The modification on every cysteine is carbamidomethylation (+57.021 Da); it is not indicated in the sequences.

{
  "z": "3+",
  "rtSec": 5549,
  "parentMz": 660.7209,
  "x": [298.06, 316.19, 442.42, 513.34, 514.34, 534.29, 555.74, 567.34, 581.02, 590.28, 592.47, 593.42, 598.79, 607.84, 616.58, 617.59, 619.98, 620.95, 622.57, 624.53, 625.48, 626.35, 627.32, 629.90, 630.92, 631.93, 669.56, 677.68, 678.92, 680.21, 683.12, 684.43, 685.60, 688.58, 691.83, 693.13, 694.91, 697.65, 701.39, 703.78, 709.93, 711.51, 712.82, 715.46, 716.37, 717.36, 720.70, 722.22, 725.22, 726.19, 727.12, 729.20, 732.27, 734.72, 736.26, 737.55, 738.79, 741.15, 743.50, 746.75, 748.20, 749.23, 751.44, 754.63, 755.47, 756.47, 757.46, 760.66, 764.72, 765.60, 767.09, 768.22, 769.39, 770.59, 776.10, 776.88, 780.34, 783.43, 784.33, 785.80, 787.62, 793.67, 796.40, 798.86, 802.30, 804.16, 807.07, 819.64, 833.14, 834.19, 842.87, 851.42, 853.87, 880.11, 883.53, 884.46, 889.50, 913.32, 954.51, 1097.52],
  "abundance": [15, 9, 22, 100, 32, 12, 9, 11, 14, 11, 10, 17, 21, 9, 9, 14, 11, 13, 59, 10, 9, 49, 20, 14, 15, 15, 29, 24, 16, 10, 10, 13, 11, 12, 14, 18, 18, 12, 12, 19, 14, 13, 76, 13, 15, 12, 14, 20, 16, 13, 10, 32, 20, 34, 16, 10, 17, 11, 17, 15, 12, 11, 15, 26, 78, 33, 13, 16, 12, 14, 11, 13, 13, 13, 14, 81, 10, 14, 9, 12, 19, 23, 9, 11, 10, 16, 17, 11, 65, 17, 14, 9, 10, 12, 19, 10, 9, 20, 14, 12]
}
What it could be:
  DSIIKNIEIAKELPGIAR: 99%
Calculated monoisotopic mass: 1979.1415 Da | Precursor error: -0.3 ppm | Intensity explained: 38% | Bond coverage: 11 of 17 | Protein: Signal recognition particle subunit srp68 (srp68, O74436) | Precursor neutral mass: 1979.141 Da | Order not fixed by the main ion series: N6-E8, P14-R18
Labelled peaks: 513.34 = y5, 776.88 = y14 2+, 755.47 = y7, 712.82 = y13 2+, 833.14 = y15 2+, 622.57 = y17 3+, 626.35 = y6, 734.72 = b13 2+, 756.47 = y7 13C, 514.34 = y5 13C, 627.32 = y6 13C, 883.53 = y8, 954.51 = y9, 534.29 = y10 2+, 1097.52 = b10, 884.46 = y8 13C, 889.50 = y16 2+, 316.19 = b3

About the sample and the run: Taxonomy: Schizosaccharomyces pombe OY26. Peptides were generated by digestion with Asp-N. Fragmentation was carried out by CID, with LTQ Orbitrap Elite as the instrument. MS2 resolution: low (0.5 m/z tolerance).